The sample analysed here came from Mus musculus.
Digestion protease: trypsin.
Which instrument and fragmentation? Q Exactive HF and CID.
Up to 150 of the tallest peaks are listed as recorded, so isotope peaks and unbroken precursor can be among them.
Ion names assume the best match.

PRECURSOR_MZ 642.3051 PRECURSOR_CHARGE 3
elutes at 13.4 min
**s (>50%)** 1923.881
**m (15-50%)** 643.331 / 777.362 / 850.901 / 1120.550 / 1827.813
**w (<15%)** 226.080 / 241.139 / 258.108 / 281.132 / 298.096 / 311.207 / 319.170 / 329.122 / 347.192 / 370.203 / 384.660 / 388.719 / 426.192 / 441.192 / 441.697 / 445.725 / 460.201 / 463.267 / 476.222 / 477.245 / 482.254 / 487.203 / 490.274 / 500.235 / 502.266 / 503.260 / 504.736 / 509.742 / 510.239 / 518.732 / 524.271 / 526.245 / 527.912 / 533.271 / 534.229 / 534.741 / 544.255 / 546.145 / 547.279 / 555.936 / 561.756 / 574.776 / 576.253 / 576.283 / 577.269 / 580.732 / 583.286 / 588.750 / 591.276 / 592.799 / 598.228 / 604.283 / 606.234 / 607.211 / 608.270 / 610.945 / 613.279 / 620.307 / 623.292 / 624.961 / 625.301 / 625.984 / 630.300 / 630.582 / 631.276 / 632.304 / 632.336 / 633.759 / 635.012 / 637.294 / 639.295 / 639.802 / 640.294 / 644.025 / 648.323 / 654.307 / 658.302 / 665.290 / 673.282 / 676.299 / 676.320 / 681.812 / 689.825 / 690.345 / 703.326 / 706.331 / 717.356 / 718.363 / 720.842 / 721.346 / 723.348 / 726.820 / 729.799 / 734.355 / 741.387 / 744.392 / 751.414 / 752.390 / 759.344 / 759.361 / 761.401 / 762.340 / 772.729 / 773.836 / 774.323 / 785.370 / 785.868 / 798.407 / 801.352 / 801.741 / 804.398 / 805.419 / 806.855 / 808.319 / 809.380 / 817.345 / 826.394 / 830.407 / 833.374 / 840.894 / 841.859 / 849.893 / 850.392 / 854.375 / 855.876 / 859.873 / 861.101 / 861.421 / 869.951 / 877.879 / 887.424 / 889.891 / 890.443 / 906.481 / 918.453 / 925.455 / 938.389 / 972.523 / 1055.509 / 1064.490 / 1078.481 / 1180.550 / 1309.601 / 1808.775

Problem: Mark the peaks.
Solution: y3 = 347.192 | y5 = 547.279 | y6 = 648.323 | y7 = 777.362 | y8 = 890.443 | y8++ = 445.725 | y9 = 1064.490 | b4 = 533.271 | b7 = 804.398 | b8 = 861.421 | b10++ = 574.776 | b11++ = 639.295 | b12++ = 689.825 | b15++ = 854.375 | b16++ = 889.891 | y7-H2O = 759.344 | b5-H2O = 630.300 | b5-NH3 = 631.276 | b11++ 13C = 639.802

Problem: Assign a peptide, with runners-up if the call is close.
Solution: KKM(ox)EDGVGC(pam)LETAEEAK
Assignment confidence: fairly confident
Also possible: nothing close

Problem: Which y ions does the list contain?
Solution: y3, y5, y6, y7, y8 and y9.